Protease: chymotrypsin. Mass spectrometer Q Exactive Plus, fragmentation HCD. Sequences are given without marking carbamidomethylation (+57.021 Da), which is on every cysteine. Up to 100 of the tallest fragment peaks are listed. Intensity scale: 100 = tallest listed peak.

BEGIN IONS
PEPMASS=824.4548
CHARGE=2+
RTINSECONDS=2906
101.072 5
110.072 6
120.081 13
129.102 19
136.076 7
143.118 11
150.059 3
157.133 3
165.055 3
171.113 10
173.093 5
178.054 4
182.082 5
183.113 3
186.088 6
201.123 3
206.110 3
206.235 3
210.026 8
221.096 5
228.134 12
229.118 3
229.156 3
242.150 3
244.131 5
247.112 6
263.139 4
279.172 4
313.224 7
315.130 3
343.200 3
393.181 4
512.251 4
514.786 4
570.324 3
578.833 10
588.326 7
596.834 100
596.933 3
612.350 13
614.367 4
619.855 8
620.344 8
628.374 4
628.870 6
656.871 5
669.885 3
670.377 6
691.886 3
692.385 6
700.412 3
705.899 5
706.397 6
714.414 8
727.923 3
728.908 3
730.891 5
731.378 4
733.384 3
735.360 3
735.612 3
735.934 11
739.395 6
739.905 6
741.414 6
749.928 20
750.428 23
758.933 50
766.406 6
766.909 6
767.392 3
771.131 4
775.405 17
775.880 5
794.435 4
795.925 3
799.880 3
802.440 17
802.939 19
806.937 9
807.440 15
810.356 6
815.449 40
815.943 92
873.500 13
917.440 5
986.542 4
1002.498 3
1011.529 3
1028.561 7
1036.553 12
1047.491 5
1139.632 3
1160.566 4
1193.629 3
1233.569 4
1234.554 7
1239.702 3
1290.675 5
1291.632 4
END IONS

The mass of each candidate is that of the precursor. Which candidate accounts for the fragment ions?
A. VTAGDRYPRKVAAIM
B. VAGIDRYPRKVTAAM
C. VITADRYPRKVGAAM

B

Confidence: confident, 99%
Fragment ions:
immonium Y: 136.076
a2: 143.118
y1: 150.059
b2: 171.113
internal-TA: 173.093
internal-VT-H2O: 183.113
internal-VT: 201.123
y2: 221.096
b3: 228.134
internal-ID: 229.118
internal-AGI: 242.150
internal-TAA: 244.131
internal-VTAA: 343.200
y4: 393.181
b9++: 514.786
b10-NH3++: 570.324
b10++: 578.833
y10-NH3++: 588.326
y10++: 596.834
b6: 612.350
b11-NH3++: 619.855
y6: 620.344
b11++: 628.374
b11++ 13C: 628.870
b12-H2O++: 669.885
b12-NH3++: 670.377
b13-NH3++: 705.899
b13-NH3++ 13C: 706.397
b13++: 714.414
y13-NH3++: 730.891
y13++: 739.395
b14-NH3++: 741.414
b14++: 749.928
b14++ 13C: 750.428
y14-NH3++: 766.406
y14-NH3++ 13C: 766.909
b7: 775.405
p-H2O++: 815.449
p-NH3++: 815.943
y8: 873.500
b9-NH3: 1011.529
b9: 1028.561
y9: 1036.553
b10-NH3: 1139.632
y11-NH3: 1290.675